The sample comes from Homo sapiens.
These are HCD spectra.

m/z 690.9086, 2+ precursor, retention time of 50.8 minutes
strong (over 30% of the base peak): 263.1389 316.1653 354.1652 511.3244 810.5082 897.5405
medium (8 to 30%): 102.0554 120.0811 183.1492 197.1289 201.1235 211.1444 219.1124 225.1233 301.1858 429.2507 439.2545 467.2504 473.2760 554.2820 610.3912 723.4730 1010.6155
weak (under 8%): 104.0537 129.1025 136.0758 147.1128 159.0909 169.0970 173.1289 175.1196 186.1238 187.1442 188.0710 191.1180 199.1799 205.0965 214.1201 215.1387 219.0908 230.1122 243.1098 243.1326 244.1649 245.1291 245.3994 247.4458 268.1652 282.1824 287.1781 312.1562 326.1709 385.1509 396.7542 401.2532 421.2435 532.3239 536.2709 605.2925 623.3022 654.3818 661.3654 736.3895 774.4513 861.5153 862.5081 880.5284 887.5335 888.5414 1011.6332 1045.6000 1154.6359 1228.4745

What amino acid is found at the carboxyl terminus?
Lysine [K].

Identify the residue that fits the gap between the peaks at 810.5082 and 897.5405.
The residue mass of serine (S) is 87.0320, which matches the gap of 87.0323.

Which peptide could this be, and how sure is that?
* QLEISSLVPLGPK	near certain, 99%

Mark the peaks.
897.54: y9
511.32: y5
354.17: b3-17
810.51: y8
610.39: y6
467.25: b4-17
225.12: b2-17
211.14: int. PL
554.28: b5-17
102.06: E immonium
197.13: int. VP
723.47: y7
183.15: int. PL-28
301.19: y3
201.12: int. IS
1010.62: y10
215.14: int. LE-28
243.13: int. LE
244.16: y2
173.13: int. IS-28
129.10: y1-18
268.17: int. PLG
396.75: y8-18(2+)
147.11: y1